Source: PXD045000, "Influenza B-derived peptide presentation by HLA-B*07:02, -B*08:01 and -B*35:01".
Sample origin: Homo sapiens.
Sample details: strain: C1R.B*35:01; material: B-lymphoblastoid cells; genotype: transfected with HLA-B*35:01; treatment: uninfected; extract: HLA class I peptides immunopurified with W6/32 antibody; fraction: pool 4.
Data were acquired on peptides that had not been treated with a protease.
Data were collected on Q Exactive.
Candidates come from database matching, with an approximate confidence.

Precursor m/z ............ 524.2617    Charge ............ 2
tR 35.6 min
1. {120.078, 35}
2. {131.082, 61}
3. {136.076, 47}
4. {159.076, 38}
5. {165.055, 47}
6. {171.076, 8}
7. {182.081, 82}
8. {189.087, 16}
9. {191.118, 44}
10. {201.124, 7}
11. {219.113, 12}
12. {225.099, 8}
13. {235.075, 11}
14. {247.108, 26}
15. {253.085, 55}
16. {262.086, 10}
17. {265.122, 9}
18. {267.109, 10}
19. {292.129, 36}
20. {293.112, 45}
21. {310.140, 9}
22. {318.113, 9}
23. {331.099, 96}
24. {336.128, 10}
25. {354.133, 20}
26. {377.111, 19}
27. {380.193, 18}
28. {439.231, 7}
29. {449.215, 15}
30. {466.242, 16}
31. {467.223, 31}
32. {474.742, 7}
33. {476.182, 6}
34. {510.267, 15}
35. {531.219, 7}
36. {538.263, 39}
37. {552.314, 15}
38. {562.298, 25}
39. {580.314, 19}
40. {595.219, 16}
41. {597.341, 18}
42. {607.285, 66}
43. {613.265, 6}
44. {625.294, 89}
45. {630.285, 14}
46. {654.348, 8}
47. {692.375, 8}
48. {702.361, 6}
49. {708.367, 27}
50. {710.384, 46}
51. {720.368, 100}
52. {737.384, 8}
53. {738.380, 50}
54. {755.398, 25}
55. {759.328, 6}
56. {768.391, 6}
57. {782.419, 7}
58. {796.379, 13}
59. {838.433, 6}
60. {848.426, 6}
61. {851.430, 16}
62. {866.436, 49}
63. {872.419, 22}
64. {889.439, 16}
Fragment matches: b7-H2O+ at 720.368, b6+ at 625.294, y1+ at 182.081, b6-H2O+ at 607.285, a2+ at 131.082, b7+ at 738.380, b8+ at 866.436, imm. Y at 136.076, a7+ at 710.384, y2-NH3+ at 293.112, b5+ at 538.263, b2+ at 159.076, y2-H2O+ at 292.129, int LEHS at 467.223, y7-NH3+ at 872.419, int LEH at 380.193, int HSIQ at 466.242, y7+ at 889.439, a5+ at 510.267, y5-NH3+ at 630.285, int EH at 267.109, y2+ at 310.140, int HS at 225.099, int SI at 201.124, b8-H2O+ at 848.426, y6-NH3+ at 759.328
Assignment: SALEHSIQY (0.99)
PTMs: none; Formula: C46H70N12O16; Calculated monoisotopic mass: 1046.5033 Da; Precursor mass error: +5.3 ppm; Intensity explained: 57%; Bond coverage: 5 of 8; Taxon: Homo sapiens; Observed mass: 1046.509 Da; Stretches of unproven order: S1-A2, L3-H5